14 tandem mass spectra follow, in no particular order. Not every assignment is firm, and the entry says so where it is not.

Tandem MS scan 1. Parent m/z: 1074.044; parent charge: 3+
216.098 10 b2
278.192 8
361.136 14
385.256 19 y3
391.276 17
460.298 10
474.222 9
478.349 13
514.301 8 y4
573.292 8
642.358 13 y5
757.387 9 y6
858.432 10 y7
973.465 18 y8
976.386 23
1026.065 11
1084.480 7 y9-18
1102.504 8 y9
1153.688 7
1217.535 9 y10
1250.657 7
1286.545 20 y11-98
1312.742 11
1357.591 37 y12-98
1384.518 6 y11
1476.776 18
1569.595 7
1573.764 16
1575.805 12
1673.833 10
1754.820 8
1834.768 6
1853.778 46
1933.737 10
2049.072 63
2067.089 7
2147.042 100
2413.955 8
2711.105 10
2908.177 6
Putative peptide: SQS(ph)DLDDQHDYDS(ph)VAS(ph)DEDTDQEPLR [40%]; alternatively SQS(ph)DLDDQHDY(ph)DSVAS(ph)DEDTDQEPLR [30%]; alternatively S(ph)QS(ph)DLDDQHDYDSVAS(ph)DEDTDQEPLR [5%]; alternatively anything else [25%]
The doubt is over which residue is modified.

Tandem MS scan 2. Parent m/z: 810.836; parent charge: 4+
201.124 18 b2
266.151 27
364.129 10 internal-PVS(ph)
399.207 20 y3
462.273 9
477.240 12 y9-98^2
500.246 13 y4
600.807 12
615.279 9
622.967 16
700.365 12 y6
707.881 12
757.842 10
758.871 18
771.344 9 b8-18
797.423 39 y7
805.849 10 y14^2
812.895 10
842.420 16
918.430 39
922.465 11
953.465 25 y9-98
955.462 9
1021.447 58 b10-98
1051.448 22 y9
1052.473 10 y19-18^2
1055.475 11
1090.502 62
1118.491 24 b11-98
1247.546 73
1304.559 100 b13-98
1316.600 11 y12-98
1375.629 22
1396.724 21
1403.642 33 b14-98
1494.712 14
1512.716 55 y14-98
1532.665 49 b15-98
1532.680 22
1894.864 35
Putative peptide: SLGYHGSSYS(ph)PEGVEPVS(ph)PVSS(ph)PSLTHDK [70%]; alternatively SLGYHGSSYS(ph)PEGVEPVS(ph)PVS(ph)SPSLTHDK [15%]; alternatively SLGYHGSS(ph)YSPEGVEPVS(ph)PVS(ph)SPSLTHDK [5%]
The doubt is over which residue is modified.

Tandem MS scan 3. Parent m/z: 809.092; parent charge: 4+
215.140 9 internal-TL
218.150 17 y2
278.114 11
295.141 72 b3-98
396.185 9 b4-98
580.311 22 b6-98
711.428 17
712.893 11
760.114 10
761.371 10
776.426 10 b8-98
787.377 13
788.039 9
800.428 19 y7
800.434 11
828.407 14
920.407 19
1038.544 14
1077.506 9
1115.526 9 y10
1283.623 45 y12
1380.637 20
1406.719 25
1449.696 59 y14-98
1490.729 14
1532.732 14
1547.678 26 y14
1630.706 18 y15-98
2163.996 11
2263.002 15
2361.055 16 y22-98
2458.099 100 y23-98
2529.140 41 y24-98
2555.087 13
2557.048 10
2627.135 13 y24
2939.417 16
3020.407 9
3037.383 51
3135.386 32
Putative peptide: S(ph)PQTLAPVGEDAMKT(ph)PS(ph)PAAEDAREPEAK [85%]; alternatively anything else [15%]

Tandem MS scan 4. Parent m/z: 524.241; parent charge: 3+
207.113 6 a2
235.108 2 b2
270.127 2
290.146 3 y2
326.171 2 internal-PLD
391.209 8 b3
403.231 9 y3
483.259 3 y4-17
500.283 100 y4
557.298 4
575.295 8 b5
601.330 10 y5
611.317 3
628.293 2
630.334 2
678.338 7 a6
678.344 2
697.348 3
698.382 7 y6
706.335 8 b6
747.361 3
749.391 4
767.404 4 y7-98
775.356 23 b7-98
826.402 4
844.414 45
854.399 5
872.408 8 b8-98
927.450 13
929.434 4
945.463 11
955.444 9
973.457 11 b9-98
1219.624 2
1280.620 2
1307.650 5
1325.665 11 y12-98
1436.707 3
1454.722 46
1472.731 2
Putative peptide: FSRPSMS(ph)PTPLDR [99%]

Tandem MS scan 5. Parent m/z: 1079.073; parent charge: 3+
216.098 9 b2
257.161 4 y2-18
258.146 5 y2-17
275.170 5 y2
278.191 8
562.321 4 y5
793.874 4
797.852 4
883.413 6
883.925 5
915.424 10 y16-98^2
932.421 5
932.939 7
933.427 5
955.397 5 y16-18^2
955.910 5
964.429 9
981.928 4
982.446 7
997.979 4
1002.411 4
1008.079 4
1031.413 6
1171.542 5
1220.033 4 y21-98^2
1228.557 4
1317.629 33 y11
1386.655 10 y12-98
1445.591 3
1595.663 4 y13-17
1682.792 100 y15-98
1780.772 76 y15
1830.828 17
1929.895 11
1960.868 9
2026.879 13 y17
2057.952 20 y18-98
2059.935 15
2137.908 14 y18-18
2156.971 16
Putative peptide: NTSS(ph)DNS(ph)DVEVM(ox)PAQS(ph)PREDEESSIQK [35%]; alternatively NTS(ph)SDNS(ph)DVEVM(ox)PAQS(ph)PREDEESSIQK [35%]; alternatively NTS(ph)S(ph)DNSDVEVM(ox)PAQS(ph)PREDEESSIQK [10%]; alternatively anything else [20%]
The doubt is over which residue is modified.

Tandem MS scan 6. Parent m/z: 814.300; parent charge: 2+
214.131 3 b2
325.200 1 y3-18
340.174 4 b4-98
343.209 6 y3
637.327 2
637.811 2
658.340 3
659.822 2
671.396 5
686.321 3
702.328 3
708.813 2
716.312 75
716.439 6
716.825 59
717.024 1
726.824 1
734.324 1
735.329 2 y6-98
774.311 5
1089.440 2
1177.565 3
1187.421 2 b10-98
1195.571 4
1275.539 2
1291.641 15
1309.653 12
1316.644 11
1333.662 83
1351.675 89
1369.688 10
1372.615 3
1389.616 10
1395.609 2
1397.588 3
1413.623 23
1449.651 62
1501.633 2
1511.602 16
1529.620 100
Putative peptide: RGGS(ph)GYHS(ph)RS(ph)PAR [65%]; alternatively RGGSGY(ph)HS(ph)RS(ph)PAR [10%]; alternatively RGGS(ph)GY(ph)HSRS(ph)PAR [5%]; alternatively anything else [20%]
The doubt is over which residue is modified.

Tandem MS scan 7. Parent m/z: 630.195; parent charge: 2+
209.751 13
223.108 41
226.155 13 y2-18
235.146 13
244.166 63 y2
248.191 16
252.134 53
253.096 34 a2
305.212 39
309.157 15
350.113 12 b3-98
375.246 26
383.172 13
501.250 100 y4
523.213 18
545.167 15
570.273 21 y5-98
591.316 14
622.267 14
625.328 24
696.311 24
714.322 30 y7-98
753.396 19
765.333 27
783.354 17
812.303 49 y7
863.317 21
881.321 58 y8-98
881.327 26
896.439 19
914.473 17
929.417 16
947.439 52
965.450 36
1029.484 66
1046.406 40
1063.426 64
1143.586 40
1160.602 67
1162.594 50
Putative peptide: S(ph)LS(ph)GSS(ph)PC(cam)PK [95%]

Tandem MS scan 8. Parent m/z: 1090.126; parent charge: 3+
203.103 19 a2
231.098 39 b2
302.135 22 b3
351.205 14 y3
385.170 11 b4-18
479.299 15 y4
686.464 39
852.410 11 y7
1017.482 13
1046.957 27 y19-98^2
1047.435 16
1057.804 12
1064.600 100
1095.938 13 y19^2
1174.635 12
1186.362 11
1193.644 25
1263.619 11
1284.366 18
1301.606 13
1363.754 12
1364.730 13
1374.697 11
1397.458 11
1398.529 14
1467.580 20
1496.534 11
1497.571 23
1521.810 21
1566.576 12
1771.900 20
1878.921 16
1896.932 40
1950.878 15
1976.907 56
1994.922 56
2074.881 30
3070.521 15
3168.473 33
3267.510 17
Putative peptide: TEATQGLDYVPSAGTIS(ph)PTS(ph)S(ph)LEEDKGFK [25%]; alternatively TEATQGLDYVPSAGTIS(ph)PT(ph)SS(ph)LEEDKGFK [10%]; alternatively TEATQGLDYVPSAGTIS(ph)PT(ph)S(ph)SLEEDKGFK [10%]; alternatively TEATQGLDYVPS(ph)AGTIS(ph)PTSS(ph)LEEDKGFK [10%]; alternatively anything else [45%]
The doubt is over which residue is modified.

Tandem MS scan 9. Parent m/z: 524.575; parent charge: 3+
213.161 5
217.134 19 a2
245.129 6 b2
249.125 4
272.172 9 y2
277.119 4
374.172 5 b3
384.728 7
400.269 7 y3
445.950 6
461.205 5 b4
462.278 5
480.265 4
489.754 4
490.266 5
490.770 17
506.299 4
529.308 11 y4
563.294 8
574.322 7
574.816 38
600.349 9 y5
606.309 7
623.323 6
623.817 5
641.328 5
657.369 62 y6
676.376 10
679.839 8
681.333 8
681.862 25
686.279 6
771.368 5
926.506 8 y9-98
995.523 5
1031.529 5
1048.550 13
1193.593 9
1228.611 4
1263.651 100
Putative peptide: PFESSS(ph)SIGAEKPR [40%]; alternatively PFESSSS(ph)IGAEKPR [40%]; alternatively PFESS(ph)SSIGAEKPR [15%]
The doubt is over which residue is modified.

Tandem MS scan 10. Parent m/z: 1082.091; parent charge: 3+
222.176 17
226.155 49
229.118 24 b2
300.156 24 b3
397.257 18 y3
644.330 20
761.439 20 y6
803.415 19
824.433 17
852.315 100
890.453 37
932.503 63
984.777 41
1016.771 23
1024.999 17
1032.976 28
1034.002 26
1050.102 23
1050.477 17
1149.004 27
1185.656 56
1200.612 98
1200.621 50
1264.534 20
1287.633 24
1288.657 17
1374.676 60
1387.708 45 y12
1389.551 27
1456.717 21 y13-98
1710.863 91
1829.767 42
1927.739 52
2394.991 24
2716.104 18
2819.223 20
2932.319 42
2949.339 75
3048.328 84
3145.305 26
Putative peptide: LDAEPKPC(cam)S(ph)DTNS(ph)DS(ph)PDEGLDHNIHIK [25%]; alternatively LDAEPKPC(cam)S(ph)DT(ph)NSDS(ph)PDEGLDHNIHIK [20%]; alternatively LDAEPKPC(cam)SDT(ph)NS(ph)DS(ph)PDEGLDHNIHIK [15%]; alternatively anything else [40%]
The doubt is over which residue is modified.

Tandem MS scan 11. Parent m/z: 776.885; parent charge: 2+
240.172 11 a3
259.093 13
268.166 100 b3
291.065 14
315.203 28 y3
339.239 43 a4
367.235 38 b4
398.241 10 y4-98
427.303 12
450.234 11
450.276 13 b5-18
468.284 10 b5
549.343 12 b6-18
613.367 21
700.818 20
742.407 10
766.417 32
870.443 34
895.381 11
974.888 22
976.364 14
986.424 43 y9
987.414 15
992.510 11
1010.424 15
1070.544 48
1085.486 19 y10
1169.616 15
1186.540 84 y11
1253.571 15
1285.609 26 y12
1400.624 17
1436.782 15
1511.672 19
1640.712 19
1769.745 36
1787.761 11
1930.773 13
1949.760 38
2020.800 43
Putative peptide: PGLVTVTSSQST(ph)PAK [50%]; alternatively PGLVTVTSS(ph)QSTPAK [10%]; alternatively PGLVTVTS(ph)SQSTPAK [10%]; alternatively PGLVTVT(ph)SSQSTPAK [5%]; alternatively anything else [25%]
The doubt is over which residue is modified.

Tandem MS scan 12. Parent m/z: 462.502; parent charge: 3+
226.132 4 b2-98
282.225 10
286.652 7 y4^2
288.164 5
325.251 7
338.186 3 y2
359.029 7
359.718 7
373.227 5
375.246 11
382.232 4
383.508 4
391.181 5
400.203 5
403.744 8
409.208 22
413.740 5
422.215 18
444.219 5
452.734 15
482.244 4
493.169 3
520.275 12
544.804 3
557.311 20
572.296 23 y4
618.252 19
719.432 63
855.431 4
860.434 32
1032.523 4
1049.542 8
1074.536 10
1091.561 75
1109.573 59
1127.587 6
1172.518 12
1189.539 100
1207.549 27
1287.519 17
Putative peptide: S(ph)RS(ph)RS(ph)PHYR [45%]; alternatively anything else [55%]

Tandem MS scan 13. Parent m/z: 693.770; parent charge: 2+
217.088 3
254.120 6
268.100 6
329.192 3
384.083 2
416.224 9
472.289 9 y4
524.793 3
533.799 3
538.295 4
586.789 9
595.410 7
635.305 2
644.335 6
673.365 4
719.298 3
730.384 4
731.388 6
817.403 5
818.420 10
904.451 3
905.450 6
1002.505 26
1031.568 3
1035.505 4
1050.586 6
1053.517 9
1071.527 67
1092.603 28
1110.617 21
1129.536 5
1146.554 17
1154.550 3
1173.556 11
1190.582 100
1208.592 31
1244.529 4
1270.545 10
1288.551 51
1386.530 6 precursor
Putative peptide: S(ph)RS(ph)RTS(ph)PVTR [25%]; alternatively S(ph)RSRT(ph)S(ph)PVTR [15%]; alternatively SRS(ph)RT(ph)S(ph)PVTR [10%]; alternatively S(ph)RS(ph)RT(ph)SPVTR [5%]; alternatively anything else [45%]
The doubt is over which residue is modified.

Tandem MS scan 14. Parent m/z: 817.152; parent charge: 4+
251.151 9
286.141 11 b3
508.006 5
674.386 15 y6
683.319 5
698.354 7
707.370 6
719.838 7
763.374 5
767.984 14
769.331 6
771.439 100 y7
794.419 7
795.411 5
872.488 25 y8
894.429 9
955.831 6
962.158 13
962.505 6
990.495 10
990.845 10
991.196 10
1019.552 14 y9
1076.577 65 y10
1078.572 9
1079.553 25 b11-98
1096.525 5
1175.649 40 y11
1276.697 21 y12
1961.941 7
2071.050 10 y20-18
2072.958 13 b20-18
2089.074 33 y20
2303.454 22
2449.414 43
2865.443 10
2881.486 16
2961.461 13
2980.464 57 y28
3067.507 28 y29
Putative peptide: TPSPSSSRPIS(ph)PGLSYASHTVGFTPPTSLTR [45%]; alternatively TPSPS(ph)SSRPISPGLSYASHTVGFTPPTSLTR [10%]; alternatively TPSPSS(ph)SRPISPGLSYASHTVGFTPPTSLTR [10%]; alternatively TPSPSSS(ph)RPISPGLSYASHTVGFTPPTSLTR [10%]; alternatively anything else [25%]
The doubt is over which residue is modified.

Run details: Sampled organism(s): Homo sapiens. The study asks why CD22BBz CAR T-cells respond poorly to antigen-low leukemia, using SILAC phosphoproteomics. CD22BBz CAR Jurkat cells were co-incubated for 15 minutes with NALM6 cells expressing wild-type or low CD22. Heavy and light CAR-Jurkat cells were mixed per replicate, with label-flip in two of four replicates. The enzyme used for digestion was trypsin. Instrument = Q Exactive HF-X. Peaks come from MaxQuant's processed lists, in which most multiply charged fragments are given as 1+.